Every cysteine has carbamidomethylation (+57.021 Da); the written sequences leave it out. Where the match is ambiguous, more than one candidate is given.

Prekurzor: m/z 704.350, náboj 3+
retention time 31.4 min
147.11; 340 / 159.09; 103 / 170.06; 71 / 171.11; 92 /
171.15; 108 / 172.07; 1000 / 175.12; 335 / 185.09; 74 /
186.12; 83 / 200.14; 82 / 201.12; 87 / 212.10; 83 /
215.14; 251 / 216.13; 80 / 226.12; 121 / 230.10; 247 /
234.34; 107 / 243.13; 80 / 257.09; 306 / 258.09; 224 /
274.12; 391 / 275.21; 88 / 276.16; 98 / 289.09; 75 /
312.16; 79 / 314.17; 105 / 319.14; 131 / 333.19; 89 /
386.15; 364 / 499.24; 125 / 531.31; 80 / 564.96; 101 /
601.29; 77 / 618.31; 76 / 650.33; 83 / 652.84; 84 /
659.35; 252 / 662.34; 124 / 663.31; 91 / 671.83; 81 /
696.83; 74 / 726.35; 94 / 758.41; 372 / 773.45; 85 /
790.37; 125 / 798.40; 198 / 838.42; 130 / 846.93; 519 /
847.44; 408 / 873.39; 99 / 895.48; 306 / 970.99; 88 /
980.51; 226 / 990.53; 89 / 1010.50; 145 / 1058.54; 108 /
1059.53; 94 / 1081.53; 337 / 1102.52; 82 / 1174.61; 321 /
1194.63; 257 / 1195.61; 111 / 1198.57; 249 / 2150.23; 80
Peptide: (+42.01)-QFTPCQLLADHANSPNKK - secure
Chemical formula: C91H143N27O29S | Calculated monoisotopic mass: 2110.0266 Da | Matched intensity: 32% | Cleavages seen: 10 of 17 | Protein: Trifunctional enzyme subunit alpha, mitochondrial (HADHA, P40939) | Organism: Homo sapiens | Neutral mass: 2110.028 Da | Order not fixed by the main ion series: F2-T3, C5-L7, A12-N16
Fragment annotation:
* 147.11 = y1+
* 275.21 = y2+
* 386.15 = PCQ internal
* 564.96 = y15+++
* 758.41 = y7+
* 798.40 = y14++
* 838.42 = y15-NH3++
* 846.93 = y15++
* 895.48 = y8+
* 970.99 = y17++
* 1010.50 = y9+
* 1081.53 = y10+
* 1194.63 = y11+
* 1198.57 = b10-H2O+

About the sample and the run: Sample: Homo sapiens. The sample: material: lung tissue; clinical group: lung squamous cell carcinoma tumor; method: label-free LC-MS/MS, Q Exactive, basic reversed-phase fractionation; fraction: bRPLC fraction 03. The digesting enzyme was trypsin. Ions fragmented via HCD.